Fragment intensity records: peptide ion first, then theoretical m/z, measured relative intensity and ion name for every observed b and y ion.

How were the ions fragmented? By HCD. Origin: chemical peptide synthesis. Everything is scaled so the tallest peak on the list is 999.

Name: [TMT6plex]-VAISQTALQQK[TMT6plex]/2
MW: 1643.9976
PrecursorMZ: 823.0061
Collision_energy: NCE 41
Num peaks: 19
329.239 729 b1
376.276 340 y1
400.276 999 b2
504.334 270 y2
513.360 390 b3
600.392 190 b4
632.393 200 y3
728.450 190 b5
745.477 130 y4
816.514 90 y5
829.498 180 b6
900.535 170 b7
917.562 70 y6
1013.619 60 b8
1045.620 20 y7
1132.652 70 y8
1141.678 20 b9
1245.736 10 y9
1316.774 20 y10

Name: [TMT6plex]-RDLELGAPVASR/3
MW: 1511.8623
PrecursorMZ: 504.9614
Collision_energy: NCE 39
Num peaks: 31
175.119 370 y1
193.639 60 b1^2
251.153 549 b2^2
262.151 50 y2
265.158 480 y5^2
300.677 20 y6^2
307.695 70 b3^2
333.188 350 y3
372.216 719 b4^2
386.271 30 b1
428.758 160 b5^2
432.257 350 y4
457.269 659 b6^2
492.787 829 b7^2
501.298 50 b2
529.309 999 y5
541.314 340 b8^2
590.848 250 b9^2
600.346 120 y6
614.382 30 b3
626.367 100 b10^2
657.368 500 y7
669.883 60 b11^2
743.425 120 b4
770.452 160 y8
856.509 20 b5
899.495 30 y9
913.530 140 b6
984.568 120 b7
1012.579 60 y10
1127.605 10 y11

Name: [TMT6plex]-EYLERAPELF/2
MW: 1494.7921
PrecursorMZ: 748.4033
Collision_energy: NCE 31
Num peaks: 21
166.086 110 y1
279.170 130 y2
359.213 280 b1
460.756 330 b5^2
487.769 160 y8^2
496.274 160 b6^2
505.266 210 y4
522.276 160 b2
544.801 40 b7^2
576.303 70 y5
609.322 999 b8^2
635.360 220 b3
665.864 649 b9^2
732.404 220 y6
764.403 280 b4
861.446 90 y7
920.504 80 b5
974.531 739 y8
991.541 60 b6
1137.594 440 y9
1217.636 90 b8

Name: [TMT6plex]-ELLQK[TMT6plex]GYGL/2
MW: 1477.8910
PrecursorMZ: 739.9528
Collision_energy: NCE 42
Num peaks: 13
189.123 20 y2
359.213 999 b1
472.297 569 b2
535.852 120 b5^2
564.363 120 b6^2
585.381 350 b3
645.895 50 b7^2
674.405 30 b8^2
713.440 230 b4
766.466 150 y5
894.525 80 y6
1007.609 70 y7
1120.693 50 y8

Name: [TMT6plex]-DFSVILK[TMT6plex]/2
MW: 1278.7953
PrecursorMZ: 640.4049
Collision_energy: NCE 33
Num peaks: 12
345.197 999 b1
376.276 939 y1
489.360 799 y2
492.266 410 b2
579.298 529 b3
602.444 839 y3
678.366 779 b4
701.512 300 y4
788.544 420 y5
791.450 739 b5
904.534 460 b6
935.613 430 y6

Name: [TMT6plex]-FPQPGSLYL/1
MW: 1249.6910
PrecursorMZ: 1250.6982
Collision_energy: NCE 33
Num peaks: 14
295.165 50 y2
377.239 999 b1
408.249 10 y3
474.291 170 b2
552.303 50 y5
602.350 859 b3
649.356 819 y6
699.403 20 b4
756.424 80 b5
777.414 20 y7
843.456 200 b6
874.467 210 y8
956.540 160 b7
1119.604 80 b8

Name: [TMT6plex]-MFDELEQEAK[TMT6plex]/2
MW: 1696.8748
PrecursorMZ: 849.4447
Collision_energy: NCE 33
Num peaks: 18
361.211 529 b1
376.276 500 y1
447.313 599 y2
508.279 220 b2
576.355 230 y3
623.306 999 b3
704.414 390 y4
752.349 430 b4
833.457 300 y5
865.433 280 b5
946.541 210 y6
994.475 350 b6
1075.583 350 y7
1122.534 140 b7
1190.610 120 y8
1251.576 170 b8
1322.614 70 b9
1337.679 160 y9

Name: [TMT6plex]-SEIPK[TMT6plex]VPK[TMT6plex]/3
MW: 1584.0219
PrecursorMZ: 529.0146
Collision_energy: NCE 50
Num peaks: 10
317.202 330 b1
376.276 230 y1
446.245 999 b2
473.328 859 y2
507.323 80 b5^2
513.857 60 y5^2
559.329 330 b3
572.397 80 y3
656.382 30 b4
1026.708 10 y5

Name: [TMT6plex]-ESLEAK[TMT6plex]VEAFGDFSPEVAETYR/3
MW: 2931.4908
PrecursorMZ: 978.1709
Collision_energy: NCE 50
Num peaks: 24
175.119 821 y1
220.119 14 y3^2
338.182 192 y2
359.213 917 b1
439.230 287 y3
446.245 999 b2
526.256 82 y9^2
558.837 260 b6^2
559.329 657 b3
568.273 82 y4
608.371 110 b7^2
639.310 110 y5
672.892 205 b8^2
688.371 972 b4
708.411 96 b9^2
738.378 178 y6
759.409 397 b5
867.421 27 y7
867.969 123 b12^2
941.504 41 b13^2
964.473 123 y8
1051.505 55 y9
1198.574 137 y10
1370.622 14 y12

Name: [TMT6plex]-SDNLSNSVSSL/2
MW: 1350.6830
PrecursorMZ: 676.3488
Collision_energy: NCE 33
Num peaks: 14
132.102 293 y1
219.134 654 y2
306.166 344 y3
317.202 34 b1
405.234 34 y4
432.229 121 b2
492.266 138 y5
546.272 482 b3
659.356 999 b4
746.388 724 b5
860.431 568 b6
947.463 947 b7
1046.532 603 b8
1133.564 258 b9

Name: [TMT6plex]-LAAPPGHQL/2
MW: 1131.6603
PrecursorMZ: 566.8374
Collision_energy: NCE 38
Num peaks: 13
132.102 20 y1
260.160 50 y2
343.254 130 b1
397.219 60 y3
414.291 290 b2
437.261 160 b7^2
485.328 999 b3
501.290 100 b8^2
551.294 30 y5
582.381 90 b4
648.346 80 y6
736.456 380 b6
873.514 40 b7